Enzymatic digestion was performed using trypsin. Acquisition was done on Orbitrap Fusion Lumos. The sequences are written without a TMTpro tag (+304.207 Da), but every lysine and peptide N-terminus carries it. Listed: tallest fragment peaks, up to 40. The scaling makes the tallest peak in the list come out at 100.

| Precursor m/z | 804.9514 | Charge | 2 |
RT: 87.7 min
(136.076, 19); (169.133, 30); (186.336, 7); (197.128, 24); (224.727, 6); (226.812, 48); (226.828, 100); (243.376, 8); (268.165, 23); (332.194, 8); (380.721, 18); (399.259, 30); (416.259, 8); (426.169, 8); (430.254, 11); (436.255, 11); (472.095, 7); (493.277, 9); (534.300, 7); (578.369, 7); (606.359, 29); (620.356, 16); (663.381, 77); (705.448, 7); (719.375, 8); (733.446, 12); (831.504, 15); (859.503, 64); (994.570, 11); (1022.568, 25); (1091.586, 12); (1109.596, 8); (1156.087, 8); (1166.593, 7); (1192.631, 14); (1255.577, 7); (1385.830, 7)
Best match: MGLGPVYSTPVAL
Confidence in the match: 99%
Competing matches: nothing close
Elemental formula: C68[13C]7H122N14[15N]2O20S
Precursor mass error: -2.2 ppm
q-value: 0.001
From protein: Acetyl-CoA acyltransferase (Bd1835, Q6MM13)
Position in protein: 325-337
Neutral mass: 1607.888 Da
Termini: one end was not made by the enzyme
Order not fixed by the main ion series: P5-V6, P10-L13
Ions assigned: 136.08 [imm. Y], 169.13 [int(PV-CO)], 197.13 [int(PV)], 268.17 [int(LGP)], 399.26 [y_4], 436.26 [b_1], 493.28 [b_2], 578.37 [a_3], 606.36 [b_3], 663.38 [b_4], 831.50 [a_6], 859.50 [b_6], 994.57 [a_7], 1022.57 [b_7], 1091.59 [b_8-H2O], 1109.60 [b_8], 1192.63 [b_9-H2O]